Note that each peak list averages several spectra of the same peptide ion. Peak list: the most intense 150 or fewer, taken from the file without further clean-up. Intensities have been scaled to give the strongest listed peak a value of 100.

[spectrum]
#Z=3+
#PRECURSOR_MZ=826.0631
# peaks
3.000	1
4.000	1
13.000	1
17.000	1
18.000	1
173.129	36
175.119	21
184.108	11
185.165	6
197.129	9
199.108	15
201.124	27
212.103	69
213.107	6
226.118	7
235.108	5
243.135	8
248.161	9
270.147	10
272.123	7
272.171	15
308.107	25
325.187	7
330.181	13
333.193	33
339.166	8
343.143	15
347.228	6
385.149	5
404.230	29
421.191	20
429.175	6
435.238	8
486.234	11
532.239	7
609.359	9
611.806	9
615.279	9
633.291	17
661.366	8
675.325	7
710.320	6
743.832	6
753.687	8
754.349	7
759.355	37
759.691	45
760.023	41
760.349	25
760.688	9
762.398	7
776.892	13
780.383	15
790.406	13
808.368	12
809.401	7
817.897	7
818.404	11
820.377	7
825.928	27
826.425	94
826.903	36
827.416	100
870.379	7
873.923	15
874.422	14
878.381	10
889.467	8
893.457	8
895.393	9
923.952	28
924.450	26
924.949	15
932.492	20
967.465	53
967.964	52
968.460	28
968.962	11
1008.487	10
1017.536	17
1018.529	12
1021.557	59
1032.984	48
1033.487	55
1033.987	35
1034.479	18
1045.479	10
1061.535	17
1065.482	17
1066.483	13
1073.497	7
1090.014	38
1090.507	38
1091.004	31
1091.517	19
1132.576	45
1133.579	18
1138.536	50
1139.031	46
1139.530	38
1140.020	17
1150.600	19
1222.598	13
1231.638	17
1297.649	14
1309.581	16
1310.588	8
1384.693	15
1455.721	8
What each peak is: 333.19 = y2 +WK, 404.23 = y3 +A, 661.37 = y6 +SAV, 790.41 = y7 +E, 889.47 = y8 +V, 1017.54 = y9 +Q, 1132.58 = y10 +D, 780.38 = y13++ +RPC[Propionamide], 923.95 = y15++ +TW, 967.47 = y16++ +S, 1032.98 = y17++ +M, 1090.01 = y18++ +N, 1138.54 = y19++ +P, 759.36 = y19+++, 201.12 = b2 +VT, 173.13 = a2, 820.38 = parent-NH3+++, 343.14 = PNM internal, 759.69 = y19+++ 13C, 760.02 = y19+++ 13C2, 760.35 = y19+++ 13C3, 924.45 = y15++ 13C, 924.95 = y15++ 13C2, 967.96 = y16++ 13C, 968.46 = y16++ 13C2, 968.96 = y16++ 13C3, 1018.53 = y9 13C, 1033.49 = y17++ 13C, 1033.99 = y17++ 13C2, 1034.48 = y17++ 13C3, 1090.51 = y18++ 13C, 1091.00 = y18++ 13C2, 1091.52 = y18++ 13C3, 1133.58 = y10 13C, 1139.03 = y19++ 13C, 1139.53 = y19++ 13C2, 1140.02 = y19++ 13C3
Match: VTPNMSTWRPC[Propionamide]DQVESAVAWK [0.99]
Mods: propionamide on C11; Molecular formula: C108H166N30O33S2; Protein: Transketolase 1 (tktA, P27302)

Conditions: The sample originates from Escherichia coli. MS/MS fragmentation: HCD.